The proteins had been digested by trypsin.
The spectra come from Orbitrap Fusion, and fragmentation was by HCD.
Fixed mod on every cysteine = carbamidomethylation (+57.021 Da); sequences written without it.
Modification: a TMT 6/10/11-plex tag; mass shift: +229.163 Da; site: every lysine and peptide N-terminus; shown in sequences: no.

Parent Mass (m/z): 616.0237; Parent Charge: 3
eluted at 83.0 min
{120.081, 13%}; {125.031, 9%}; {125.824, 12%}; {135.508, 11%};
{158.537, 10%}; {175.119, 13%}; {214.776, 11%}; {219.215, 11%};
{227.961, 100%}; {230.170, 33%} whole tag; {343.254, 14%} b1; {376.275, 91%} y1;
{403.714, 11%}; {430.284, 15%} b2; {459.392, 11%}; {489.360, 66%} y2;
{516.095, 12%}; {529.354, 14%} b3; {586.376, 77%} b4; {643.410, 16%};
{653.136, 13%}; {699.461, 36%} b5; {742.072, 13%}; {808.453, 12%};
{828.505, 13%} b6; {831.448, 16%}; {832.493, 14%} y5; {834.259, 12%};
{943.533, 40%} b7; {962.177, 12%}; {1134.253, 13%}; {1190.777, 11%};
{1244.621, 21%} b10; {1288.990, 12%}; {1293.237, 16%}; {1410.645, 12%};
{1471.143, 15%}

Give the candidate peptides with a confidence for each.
{"LSVGLEDADDLIK": 0.99}